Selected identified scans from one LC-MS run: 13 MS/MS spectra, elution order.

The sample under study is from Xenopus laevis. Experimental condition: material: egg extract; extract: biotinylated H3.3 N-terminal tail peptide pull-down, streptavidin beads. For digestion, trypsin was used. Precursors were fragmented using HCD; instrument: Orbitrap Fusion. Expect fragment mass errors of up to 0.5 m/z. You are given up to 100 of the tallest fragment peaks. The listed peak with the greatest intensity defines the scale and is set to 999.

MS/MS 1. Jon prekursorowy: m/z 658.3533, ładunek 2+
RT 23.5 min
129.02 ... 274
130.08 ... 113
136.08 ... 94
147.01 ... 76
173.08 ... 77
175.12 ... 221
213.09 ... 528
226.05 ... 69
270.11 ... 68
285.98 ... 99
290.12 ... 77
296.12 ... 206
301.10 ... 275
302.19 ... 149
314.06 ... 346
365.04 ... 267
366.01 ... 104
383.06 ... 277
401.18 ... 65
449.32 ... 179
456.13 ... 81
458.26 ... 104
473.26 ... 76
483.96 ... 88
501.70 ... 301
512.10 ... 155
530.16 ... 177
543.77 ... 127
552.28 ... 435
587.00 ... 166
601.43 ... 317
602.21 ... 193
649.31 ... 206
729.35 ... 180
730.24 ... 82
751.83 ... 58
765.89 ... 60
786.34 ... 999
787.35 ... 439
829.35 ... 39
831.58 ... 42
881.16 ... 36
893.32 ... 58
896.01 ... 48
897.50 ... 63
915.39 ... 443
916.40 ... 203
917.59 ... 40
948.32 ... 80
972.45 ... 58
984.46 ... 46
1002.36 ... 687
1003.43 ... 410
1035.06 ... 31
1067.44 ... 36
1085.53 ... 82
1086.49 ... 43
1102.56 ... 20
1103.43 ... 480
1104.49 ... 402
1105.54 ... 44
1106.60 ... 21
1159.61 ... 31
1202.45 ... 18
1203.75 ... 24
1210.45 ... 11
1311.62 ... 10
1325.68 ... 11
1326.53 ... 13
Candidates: {"[Acetyl]-AVTSEGAGGAGLKR": "99%"}
Monoisotopic mass: 1314.6892 Da
Error: +2.2 ppm
Intensity explained: 76%
Fragment annotation:
175.12: y1
213.09: b2
285.98: a3
296.12: b3-H2O
314.06: b3
365.04: y8++
383.06: b4-H2O
401.18: b4
449.32: y10-H2O++
456.13: y4-NH3
458.26: y10++
473.26: y4
501.70: y11++
512.10: b5-H2O
530.16: b5
552.28: y12++
601.43: y6 or y13++
649.31: precursor-H2O++
729.35: y8
730.24: y8 isotope
786.34: y9
787.35: y9 isotope
897.50: y10-H2O
915.39: y10
916.40: y10 isotope
984.46: y11-H2O
1002.36: y11
1003.43: y11 isotope
1085.53: y12-H2O
1103.43: y12
1104.49: y12 isotope
1202.45: y13

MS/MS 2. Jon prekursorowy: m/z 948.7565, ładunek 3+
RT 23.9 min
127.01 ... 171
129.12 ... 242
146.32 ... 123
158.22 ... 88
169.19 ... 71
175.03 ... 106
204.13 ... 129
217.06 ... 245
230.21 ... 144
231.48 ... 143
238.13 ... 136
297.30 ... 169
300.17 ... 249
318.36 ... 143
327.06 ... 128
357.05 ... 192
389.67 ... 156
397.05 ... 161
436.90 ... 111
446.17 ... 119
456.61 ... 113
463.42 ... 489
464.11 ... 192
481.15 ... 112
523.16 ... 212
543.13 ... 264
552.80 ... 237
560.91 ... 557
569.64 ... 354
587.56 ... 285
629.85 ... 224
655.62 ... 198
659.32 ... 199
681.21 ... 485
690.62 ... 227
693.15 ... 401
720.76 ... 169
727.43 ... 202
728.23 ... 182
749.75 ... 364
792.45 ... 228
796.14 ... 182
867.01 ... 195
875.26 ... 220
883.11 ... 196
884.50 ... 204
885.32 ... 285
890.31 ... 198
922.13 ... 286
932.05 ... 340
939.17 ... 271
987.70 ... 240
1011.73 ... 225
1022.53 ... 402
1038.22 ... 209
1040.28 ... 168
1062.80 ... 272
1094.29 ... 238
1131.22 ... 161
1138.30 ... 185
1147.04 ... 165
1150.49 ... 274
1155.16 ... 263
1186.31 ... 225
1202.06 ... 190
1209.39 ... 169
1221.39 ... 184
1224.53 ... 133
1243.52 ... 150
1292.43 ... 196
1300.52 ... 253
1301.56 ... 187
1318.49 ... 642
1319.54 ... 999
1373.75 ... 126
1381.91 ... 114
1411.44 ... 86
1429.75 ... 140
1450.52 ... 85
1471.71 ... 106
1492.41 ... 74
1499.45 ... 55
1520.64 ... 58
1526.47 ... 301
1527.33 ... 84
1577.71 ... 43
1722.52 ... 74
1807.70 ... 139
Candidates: {"TSAHPSGMNGPTATSEPAQTEVTESDNK": "99%"}
Monoisotopic mass: 2843.2516 Da
Error: -1.4 ppm
Intensity explained: 35%
Source protein: Spats2-prov protein (spats2.L, Q6DD76)
Fragment annotation:
129.12: y1-H2O
397.05: b4
446.17: y4-NH3
463.42: y4
569.64: b12++
655.62: b14++
693.15: y6
792.45: y7
883.11: b9
1022.53: y9
1138.30: b12
1150.49: y10
1209.39: b13
1221.39: y11
1224.53: y24++
1292.43: b26++ or b14-H2O
1300.52: y12-H2O
1301.56: y12-H2O isotope
1318.49: y12
1319.54: y26-H2O++
1526.47: b16
1527.33: b16 isotope
1807.70: y17

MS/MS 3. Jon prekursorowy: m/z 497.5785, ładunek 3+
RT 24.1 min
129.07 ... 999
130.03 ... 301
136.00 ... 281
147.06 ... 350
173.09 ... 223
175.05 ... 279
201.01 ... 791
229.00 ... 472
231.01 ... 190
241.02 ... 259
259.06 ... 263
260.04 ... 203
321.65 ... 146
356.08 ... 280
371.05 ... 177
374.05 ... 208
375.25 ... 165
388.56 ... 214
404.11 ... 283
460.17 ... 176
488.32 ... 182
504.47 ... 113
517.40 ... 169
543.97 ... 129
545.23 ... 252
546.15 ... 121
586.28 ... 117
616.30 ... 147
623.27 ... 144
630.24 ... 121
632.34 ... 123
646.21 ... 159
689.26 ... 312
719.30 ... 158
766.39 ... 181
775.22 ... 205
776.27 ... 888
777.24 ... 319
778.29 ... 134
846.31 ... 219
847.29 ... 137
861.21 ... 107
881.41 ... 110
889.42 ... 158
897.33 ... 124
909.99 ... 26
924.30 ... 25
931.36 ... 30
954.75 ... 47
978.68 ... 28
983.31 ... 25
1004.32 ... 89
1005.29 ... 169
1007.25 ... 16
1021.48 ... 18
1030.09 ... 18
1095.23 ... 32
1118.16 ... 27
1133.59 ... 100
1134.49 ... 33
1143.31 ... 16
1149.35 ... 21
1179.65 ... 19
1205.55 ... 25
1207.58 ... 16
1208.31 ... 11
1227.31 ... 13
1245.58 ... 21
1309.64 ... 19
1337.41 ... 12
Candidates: {"VEEEDISGDLKEK": "99%"}
Monoisotopic mass: 1489.7148 Da
Error: -0.7 ppm
Intensity explained: 45%
Fragment annotation:
129.07: y1-H2O
147.06: y1
201.01: a2
229.00: b2
259.06: y2-NH3 or y4++
388.56: y7++
404.11: y3
632.34: y5
689.26: y6
776.27: y7
777.24: y7 isotope
889.42: y8
1004.32: y9
1133.59: y10
1134.49: y10 isotope
1245.58: y11-NH3

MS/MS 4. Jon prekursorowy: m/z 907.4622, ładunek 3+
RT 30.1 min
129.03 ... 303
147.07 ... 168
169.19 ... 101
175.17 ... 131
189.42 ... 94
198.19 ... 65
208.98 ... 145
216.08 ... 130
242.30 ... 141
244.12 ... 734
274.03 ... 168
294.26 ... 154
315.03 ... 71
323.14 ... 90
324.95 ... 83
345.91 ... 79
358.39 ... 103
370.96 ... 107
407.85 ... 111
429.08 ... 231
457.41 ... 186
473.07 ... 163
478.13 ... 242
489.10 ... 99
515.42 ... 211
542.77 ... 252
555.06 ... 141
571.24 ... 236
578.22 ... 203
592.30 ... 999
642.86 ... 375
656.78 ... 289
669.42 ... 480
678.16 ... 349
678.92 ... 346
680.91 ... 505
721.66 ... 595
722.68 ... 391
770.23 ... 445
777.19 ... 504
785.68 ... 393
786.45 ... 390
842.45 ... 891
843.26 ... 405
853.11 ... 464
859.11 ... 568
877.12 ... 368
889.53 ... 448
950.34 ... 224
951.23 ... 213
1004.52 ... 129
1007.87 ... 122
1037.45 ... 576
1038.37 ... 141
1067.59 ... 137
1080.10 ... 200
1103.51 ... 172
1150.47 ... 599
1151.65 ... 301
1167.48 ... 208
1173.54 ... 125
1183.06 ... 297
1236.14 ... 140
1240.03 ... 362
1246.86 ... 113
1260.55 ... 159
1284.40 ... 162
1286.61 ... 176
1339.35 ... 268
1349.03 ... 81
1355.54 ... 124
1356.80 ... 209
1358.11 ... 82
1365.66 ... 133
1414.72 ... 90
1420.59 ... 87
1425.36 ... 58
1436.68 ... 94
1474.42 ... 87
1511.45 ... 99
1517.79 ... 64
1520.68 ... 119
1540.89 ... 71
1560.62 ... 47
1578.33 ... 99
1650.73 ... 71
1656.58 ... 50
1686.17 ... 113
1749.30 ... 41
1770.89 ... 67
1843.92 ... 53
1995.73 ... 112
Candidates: {"KEQTARDSPAVTASQLSSSSSSASIPK": "90%"}
Monoisotopic mass: 2719.3624 Da
Error: +0.9 ppm
Intensity explained: 45%
Source protein: DNA primase large subunit (prim2.S, A0A1L8G3G3)
Fragment annotation:
129.03: y1-H2O
147.07: y1
244.12: y2
515.42: y5
542.77: b10++
592.30: b11++
642.86: b12++
669.42: b13-H2O++
678.16: b13++ or b20+++
721.66: b14++ or y22+++
785.68: b15++
842.45: b16++
877.12: b17-H2O++
950.34: y10
1037.45: y11
1038.37: y11 isotope
1067.59: b10-NH3
1103.51: b22++
1150.47: y12
1151.65: y12 isotope
1173.54: b24-H2O++
1183.06: b24++
1284.40: b12
1355.54: b13
1365.66: y14
1436.68: y15
1520.68: y16-NH3
1770.89: b17

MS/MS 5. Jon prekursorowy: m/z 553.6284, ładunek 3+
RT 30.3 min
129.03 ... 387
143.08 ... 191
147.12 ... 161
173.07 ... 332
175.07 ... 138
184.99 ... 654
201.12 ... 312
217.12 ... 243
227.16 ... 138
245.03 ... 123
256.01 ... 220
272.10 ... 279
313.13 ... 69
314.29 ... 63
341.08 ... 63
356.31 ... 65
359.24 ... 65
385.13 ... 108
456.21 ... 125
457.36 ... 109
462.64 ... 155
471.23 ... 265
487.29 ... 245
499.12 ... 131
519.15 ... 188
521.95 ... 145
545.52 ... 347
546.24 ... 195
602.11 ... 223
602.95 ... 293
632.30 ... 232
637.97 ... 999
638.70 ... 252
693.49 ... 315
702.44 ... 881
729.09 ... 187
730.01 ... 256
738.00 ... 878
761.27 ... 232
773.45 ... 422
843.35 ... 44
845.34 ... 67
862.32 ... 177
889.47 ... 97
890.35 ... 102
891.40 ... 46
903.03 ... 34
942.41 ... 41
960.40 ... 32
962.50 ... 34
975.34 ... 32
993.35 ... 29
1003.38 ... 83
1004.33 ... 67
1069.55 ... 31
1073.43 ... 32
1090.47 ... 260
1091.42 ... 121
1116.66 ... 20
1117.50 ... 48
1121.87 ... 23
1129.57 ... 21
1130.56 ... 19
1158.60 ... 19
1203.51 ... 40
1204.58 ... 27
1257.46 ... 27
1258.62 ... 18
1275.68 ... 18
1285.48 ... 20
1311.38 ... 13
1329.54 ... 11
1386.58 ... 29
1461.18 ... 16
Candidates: {"[Acetyl]-AAAEALSNKELSREK": "99%"}
Monoisotopic mass: 1657.8635 Da
Error: -0.1 ppm
Intensity explained: 57%
Source protein: Eukaryotic translation initiation factor 4E type 1B (XELAEV_18021360mg, A0A974HRS2)
Fragment annotation:
129.03: y1-H2O
147.12: y1
184.99: b2
256.01: b3
385.13: b4
519.15: y4
545.52: y9++
602.11: y10++
632.30: y5
637.97: y11++
693.49: y12-H2O++
702.44: y12++
738.00: y13++
761.27: y6
773.45: y14++
889.47: y7
1003.38: y8
1004.33: y8 isotope
1073.43: y9-NH3
1090.47: y9
1091.42: y9 isotope
1203.51: y10
1204.58: y10 isotope
1386.58: y12-NH3

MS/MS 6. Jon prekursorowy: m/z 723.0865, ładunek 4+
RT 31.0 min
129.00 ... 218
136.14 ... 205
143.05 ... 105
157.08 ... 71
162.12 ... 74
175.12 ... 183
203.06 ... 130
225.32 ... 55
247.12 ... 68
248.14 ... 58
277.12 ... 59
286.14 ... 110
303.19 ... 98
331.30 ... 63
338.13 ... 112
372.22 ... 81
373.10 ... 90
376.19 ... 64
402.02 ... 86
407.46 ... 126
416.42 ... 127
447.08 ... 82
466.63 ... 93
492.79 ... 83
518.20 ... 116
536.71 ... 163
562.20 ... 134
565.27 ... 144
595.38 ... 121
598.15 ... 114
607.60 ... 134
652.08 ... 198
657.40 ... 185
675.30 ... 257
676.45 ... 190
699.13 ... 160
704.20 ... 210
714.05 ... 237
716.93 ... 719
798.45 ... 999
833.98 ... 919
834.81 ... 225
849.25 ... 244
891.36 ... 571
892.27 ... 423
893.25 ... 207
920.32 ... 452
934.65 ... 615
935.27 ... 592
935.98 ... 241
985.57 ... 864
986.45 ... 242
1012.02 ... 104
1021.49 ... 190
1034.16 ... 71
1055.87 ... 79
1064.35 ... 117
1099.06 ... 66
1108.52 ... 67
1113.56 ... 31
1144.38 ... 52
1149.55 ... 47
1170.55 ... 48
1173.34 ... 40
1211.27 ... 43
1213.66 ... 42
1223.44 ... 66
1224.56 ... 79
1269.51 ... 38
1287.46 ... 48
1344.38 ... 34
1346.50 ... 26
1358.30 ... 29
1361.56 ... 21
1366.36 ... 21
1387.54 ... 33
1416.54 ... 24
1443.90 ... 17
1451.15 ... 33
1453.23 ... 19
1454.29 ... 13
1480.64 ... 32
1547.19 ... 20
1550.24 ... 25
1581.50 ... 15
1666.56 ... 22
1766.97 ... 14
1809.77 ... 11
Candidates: {"YREILSSATSDAYENQEEREQSQR": "99%"}
Monoisotopic mass: 2888.3173 Da
Error: -0.1 ppm
Intensity explained: 58%
Fragment annotation:
136.14: imm(Y)
157.08: y1-H2O
175.12: y1
225.32: b3++
286.14: y2-NH3
303.19: y2
338.13: b5++
372.22: y3-H2O
373.10: y3-NH3
402.02: y6++
466.63: y7++
518.20: y4
562.20: b4
595.38: y9++
657.40: b5-H2O or y16+++
675.30: b5
716.93: y11++
798.45: y12++
833.98: y13++
849.25: b7
891.36: y14++
920.32: b8
934.65: y15++
985.57: y16++
1012.02: y17-H2O++
1021.49: b9
1064.35: y18++
1099.06: y19-H2O++
1108.52: b10
1223.44: b11
1358.30: b23++
1666.56: y13

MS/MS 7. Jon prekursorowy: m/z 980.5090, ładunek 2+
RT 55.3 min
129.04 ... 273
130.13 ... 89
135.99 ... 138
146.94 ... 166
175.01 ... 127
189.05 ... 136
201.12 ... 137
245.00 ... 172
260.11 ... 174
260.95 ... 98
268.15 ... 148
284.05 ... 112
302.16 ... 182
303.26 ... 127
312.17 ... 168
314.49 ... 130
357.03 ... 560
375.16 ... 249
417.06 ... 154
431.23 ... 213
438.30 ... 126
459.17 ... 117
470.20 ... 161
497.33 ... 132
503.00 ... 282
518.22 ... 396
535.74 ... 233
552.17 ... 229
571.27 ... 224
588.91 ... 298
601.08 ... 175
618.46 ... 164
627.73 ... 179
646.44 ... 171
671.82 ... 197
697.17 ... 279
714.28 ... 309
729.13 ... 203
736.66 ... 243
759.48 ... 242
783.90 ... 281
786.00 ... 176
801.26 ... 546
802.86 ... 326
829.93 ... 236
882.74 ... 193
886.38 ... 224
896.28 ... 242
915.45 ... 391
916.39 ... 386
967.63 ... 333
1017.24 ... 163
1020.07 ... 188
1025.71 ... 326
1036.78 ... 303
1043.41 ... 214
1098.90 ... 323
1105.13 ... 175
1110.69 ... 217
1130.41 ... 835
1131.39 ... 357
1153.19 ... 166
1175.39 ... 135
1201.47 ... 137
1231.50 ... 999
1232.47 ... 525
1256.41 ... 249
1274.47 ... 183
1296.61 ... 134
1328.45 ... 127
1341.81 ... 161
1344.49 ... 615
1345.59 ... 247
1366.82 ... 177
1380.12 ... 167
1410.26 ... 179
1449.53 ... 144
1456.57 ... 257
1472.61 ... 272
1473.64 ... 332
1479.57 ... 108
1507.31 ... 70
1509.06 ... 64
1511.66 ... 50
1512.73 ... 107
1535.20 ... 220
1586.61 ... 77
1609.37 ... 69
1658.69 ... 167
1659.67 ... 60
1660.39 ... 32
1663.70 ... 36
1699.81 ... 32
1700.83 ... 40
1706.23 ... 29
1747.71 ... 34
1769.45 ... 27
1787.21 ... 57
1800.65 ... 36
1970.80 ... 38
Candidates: {"SSSLIQLTSQNSPVSQQR": "99%"}
Monoisotopic mass: 1959.0021 Da
Error: +0.7 ppm
Intensity explained: 37%
Source protein: Cleavage and polyadenylation specificity factor subunit 4 (cpsf4, Q6DJP7)
Fragment annotation:
146.94: a2
175.01: b2 or y1
357.03: b4-H2O
375.16: b4
431.23: y3
470.20: b5-H2O
518.22: y4
697.17: y6-NH3
714.28: y6
729.13: b7
801.26: y7
915.45: y8
1043.41: y9
1130.41: y10
1131.39: y10 isotope
1231.50: y11
1232.47: y11 isotope
1344.49: y12
1345.59: y12 isotope
1472.61: y13
1511.66: b15-H2O
1512.73: b15-NH3

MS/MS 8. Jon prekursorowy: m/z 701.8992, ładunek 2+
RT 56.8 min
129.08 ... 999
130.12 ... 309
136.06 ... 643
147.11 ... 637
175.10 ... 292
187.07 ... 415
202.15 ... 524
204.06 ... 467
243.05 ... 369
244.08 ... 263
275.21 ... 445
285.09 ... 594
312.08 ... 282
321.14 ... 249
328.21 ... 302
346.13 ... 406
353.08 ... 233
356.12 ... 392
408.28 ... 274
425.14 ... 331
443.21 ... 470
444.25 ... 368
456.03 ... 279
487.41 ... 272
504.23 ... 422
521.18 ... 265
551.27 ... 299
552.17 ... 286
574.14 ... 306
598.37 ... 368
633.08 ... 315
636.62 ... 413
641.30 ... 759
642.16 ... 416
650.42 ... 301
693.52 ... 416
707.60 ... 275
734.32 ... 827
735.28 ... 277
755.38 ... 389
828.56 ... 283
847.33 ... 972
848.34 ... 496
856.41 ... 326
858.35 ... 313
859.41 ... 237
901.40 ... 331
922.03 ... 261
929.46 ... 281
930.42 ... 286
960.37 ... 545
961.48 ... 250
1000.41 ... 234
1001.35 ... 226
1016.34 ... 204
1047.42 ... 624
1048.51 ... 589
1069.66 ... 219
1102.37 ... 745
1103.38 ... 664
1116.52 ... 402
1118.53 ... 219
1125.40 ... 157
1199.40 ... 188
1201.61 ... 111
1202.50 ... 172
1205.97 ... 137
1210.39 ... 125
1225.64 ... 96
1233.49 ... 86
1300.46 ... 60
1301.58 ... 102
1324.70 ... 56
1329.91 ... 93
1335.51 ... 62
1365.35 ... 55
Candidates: {"LGNASILTSSIAAGK": "99%"}
Monoisotopic mass: 1401.7827 Da
Error: +0.8 ppm
Intensity explained: 35%
Fragment annotation:
129.08: y1-H2O
147.11: y1
204.06: y2
275.21: y3
285.09: b3
328.21: y4-H2O or a4
346.13: y4
356.12: b4
425.14: b5-H2O
443.21: b5
734.32: y8
735.28: y8 isotope
847.33: y9
848.34: y9 isotope
960.37: y10
961.48: y10 isotope
1047.42: y11
1118.53: y12

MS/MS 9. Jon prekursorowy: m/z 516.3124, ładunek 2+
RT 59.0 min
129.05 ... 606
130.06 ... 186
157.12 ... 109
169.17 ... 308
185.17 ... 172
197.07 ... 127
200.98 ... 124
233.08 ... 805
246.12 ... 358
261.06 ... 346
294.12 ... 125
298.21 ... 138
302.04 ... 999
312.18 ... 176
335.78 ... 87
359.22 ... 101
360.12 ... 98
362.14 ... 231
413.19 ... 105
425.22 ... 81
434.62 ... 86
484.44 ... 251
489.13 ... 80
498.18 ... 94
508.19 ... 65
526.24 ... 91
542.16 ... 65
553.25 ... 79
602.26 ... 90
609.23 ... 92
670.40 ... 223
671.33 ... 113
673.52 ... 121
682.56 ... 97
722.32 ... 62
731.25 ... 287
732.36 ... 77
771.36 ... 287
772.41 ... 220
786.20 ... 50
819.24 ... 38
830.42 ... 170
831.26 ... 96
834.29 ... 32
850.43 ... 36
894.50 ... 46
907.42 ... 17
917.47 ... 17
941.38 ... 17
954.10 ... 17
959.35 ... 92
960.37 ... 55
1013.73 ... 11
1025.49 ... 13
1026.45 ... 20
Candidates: {"M[Oxidation]ITPTIIKV": "90%"}
Monoisotopic mass: 1030.6097 Da
Error: +0.6 ppm
Intensity explained: 31%
Fragment annotation:
233.08: a2
246.12: y2
261.06: b2
335.78: y6++
359.22: y3
362.14: b3
542.16: b5-H2O
670.40: y6
671.33: y6 isotope
771.36: y7

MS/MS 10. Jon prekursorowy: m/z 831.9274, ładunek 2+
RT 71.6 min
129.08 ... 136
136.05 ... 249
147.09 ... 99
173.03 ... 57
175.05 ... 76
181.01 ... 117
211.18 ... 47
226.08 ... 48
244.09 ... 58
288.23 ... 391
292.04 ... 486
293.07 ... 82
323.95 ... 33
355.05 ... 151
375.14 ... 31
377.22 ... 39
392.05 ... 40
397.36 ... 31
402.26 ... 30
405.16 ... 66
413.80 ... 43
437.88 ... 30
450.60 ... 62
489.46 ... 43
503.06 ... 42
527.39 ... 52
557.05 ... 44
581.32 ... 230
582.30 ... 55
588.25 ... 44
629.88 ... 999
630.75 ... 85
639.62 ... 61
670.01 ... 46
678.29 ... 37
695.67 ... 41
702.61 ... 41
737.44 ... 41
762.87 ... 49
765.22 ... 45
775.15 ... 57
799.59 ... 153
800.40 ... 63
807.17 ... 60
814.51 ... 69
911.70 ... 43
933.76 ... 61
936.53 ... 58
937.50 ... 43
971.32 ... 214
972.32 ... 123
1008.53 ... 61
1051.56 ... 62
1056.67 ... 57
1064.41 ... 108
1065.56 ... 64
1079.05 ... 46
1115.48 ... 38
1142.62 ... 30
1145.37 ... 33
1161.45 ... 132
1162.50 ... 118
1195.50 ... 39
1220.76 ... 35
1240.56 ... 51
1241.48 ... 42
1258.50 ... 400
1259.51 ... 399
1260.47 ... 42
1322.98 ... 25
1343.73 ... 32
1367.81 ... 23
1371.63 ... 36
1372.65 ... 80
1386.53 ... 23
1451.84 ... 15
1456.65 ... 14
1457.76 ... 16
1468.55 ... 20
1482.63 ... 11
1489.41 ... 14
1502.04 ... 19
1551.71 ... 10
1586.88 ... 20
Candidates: {"YQIPPGAELQYDIR": "99%"}
Monoisotopic mass: 1661.8413 Da
Error: -0.6 ppm
Intensity explained: 50%
Fragment annotation:
175.05: y1
288.23: y2
292.04: b2
377.22: a3
405.16: b3
581.32: b5-H2O or y10++
629.88: y11++
936.53: y7
937.50: y7 isotope
1064.41: y9
1065.56: y9 isotope
1161.45: y10
1162.50: y10 isotope
1240.56: y11-H2O
1258.50: y11
1259.51: y11 isotope
1371.63: y12
1482.63: y13-NH3

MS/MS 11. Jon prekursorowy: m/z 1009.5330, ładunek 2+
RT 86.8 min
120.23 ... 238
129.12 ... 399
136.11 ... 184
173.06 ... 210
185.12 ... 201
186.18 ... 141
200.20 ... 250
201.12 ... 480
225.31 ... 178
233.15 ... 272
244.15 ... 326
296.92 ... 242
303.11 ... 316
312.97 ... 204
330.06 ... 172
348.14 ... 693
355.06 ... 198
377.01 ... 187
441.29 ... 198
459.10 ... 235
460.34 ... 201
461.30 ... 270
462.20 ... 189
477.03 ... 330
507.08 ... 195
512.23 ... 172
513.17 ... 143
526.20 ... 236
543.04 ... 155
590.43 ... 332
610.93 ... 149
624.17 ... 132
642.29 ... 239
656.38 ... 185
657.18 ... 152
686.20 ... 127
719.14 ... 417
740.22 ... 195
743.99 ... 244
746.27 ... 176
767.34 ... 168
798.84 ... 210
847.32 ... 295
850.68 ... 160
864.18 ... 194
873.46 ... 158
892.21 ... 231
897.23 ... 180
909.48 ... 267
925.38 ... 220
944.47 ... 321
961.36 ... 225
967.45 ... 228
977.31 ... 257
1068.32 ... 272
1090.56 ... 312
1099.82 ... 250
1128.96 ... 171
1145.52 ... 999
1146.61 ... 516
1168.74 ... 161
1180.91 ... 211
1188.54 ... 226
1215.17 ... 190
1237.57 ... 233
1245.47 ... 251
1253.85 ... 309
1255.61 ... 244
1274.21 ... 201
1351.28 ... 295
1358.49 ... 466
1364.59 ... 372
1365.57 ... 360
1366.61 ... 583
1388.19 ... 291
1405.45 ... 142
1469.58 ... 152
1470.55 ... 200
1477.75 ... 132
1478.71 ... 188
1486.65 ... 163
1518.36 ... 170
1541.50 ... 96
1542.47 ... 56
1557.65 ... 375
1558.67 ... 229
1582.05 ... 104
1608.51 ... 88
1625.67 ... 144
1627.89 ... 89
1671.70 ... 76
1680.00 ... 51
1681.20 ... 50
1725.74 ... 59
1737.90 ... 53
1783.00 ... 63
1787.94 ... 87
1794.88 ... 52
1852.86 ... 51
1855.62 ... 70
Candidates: {"SIFIAQNVANLQELGGSEK": "99%"}
Monoisotopic mass: 2017.0480 Da
Error: +1.7 ppm
Intensity explained: 37%
Fragment annotation:
120.23: imm(F)
129.12: y1-H2O
173.06: a2
201.12: b2
330.06: b3-H2O
348.14: b3
459.10: y5-H2O
461.30: b4
477.03: y5
590.43: y6
642.29: b6-H2O
719.14: y7
743.99: y14++
746.27: a7
847.32: y8
873.46: b8
909.48: y17++
944.47: b9
1145.52: y11
1146.61: y11 isotope
1358.49: y13
1469.58: y14-NH3
1486.65: y14
1557.65: y15
1558.67: y15 isotope
1725.74: b17-NH3

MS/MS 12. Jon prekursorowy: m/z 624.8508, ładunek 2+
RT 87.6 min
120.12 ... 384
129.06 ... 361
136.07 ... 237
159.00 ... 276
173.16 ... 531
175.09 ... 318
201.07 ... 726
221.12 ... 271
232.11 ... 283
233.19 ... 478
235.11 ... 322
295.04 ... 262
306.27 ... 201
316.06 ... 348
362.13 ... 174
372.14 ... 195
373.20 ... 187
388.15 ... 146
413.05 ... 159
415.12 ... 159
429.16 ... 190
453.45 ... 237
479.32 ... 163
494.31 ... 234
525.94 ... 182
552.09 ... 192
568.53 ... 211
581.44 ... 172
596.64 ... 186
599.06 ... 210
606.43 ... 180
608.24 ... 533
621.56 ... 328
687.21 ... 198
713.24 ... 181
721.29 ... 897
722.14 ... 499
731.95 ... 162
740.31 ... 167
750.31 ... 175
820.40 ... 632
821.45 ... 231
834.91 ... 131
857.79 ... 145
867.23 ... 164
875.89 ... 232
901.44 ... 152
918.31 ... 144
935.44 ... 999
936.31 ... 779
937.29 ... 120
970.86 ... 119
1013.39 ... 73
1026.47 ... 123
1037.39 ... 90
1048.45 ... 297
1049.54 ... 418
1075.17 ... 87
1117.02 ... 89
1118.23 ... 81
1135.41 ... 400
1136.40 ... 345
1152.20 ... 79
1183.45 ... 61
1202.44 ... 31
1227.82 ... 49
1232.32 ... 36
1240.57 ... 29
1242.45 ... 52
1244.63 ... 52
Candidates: {"ISIDVLNYVGR": "99%"}
Monoisotopic mass: 1247.6874 Da
Error: -0.3 ppm
Intensity explained: 44%
Fragment annotation:
136.07: imm(Y)
173.16: a2
175.09: y1
201.07: b2
232.11: y2
429.16: b4
494.31: y4
568.53: y10++
608.24: y5
721.29: y6
722.14: y6 isotope
820.40: y7
821.45: y7 isotope
901.44: b8-NH3
935.44: y8
1048.45: y9
1135.41: y10
1136.40: y10 isotope

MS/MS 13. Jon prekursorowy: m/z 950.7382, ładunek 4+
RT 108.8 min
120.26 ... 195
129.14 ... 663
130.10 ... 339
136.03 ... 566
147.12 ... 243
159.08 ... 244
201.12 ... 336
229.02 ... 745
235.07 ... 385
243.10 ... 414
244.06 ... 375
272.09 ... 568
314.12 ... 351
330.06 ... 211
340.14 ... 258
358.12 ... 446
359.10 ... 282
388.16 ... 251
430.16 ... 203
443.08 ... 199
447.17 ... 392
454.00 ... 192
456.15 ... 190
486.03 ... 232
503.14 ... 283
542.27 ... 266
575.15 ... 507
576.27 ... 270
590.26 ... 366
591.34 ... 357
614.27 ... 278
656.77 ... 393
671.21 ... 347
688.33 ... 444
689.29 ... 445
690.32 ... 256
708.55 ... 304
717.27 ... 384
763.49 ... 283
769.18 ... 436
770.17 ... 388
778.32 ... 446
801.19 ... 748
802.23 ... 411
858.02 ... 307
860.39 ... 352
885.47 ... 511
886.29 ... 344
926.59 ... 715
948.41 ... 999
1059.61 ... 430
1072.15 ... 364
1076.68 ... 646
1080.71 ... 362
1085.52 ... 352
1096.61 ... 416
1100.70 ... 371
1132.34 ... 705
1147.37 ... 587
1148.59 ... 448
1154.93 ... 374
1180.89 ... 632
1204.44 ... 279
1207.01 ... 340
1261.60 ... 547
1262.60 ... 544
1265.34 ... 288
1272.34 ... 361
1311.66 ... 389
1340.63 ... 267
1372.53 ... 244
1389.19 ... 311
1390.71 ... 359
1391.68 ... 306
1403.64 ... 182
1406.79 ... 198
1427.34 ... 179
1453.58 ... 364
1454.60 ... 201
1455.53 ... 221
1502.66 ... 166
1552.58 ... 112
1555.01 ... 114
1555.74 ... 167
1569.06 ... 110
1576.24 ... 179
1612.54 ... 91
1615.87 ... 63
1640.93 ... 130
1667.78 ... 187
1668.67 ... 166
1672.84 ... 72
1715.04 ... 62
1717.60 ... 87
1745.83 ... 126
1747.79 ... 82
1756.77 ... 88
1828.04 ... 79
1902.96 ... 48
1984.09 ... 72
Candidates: {"IDEPLEGSDDRIITITGTQDQIQNAQFLLQNSVK": "99%"}
Monoisotopic mass: 3798.9276 Da
Error: -1.0 ppm
Intensity explained: 33%
Fragment annotation:
147.12: y1
201.12: a2
229.02: b2
330.06: a3
340.14: b3-H2O
358.12: b3
430.16: y4-NH3
447.17: y4
575.15: y5
614.27: b11++
688.33: y6
801.19: y7
802.23: y7 isotope
948.41: y8
1076.68: y9
1085.52: b20++
1147.37: y10
1261.60: y11
1262.60: y11 isotope
1340.63: b12
1372.53: y12-NH3
1453.58: b13
1454.60: b13 isotope
1502.66: y13
1552.58: y28++
1667.78: b15
1668.67: b15 isotope
1745.83: y15